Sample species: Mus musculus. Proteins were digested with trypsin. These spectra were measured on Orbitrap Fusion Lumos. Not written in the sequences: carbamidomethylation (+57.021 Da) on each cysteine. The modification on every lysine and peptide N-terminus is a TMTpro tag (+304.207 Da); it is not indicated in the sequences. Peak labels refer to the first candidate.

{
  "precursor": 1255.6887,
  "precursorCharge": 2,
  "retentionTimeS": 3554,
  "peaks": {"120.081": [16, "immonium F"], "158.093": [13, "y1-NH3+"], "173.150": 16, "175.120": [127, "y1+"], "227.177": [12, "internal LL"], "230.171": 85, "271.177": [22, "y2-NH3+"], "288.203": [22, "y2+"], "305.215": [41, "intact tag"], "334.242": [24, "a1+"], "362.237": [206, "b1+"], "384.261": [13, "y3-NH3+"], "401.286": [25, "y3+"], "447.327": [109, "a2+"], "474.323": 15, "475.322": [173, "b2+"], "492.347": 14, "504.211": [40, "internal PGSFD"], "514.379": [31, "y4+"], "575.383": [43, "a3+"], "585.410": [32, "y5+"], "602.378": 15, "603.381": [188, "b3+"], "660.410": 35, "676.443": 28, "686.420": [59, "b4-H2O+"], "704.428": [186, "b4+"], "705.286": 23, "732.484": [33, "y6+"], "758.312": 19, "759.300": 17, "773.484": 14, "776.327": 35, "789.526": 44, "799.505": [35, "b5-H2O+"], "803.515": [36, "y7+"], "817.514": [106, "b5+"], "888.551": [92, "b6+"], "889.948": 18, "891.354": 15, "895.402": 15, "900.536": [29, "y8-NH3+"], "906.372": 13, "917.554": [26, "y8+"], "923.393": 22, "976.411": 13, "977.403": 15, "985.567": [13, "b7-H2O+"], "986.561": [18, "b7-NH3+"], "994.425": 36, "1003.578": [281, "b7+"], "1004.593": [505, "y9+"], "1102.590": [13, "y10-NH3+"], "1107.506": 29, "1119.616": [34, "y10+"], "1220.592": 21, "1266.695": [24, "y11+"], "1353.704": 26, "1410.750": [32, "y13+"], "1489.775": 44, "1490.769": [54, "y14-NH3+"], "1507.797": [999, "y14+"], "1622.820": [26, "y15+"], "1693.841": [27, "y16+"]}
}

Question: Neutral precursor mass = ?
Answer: 2509.363 Da, where the mass equals 2 times (m/z − 1.00728).

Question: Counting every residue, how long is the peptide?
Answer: Number of residues: 21.

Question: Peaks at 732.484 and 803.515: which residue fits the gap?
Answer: The spacing comes out at 71.031. That corresponds to alanine (A), residue mass 71.037.

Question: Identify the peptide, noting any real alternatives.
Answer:
  GIQTLADPGSFDSNAFALLLR, 99%

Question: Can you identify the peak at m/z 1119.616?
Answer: The peak at m/z 1119.616 is the ion y10+, which here means the last 10 residues (DSNAFALLLR), charge 1+.

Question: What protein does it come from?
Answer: COMM domain-containing protein 3 (Commd3, Q63829), residues 10 to 30.

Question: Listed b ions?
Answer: b1, b2, b3, b4, b5, b6 and b7.

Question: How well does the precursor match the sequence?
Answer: The m/z should be 1255.6823 in theory, so the error is +5.1 ppm.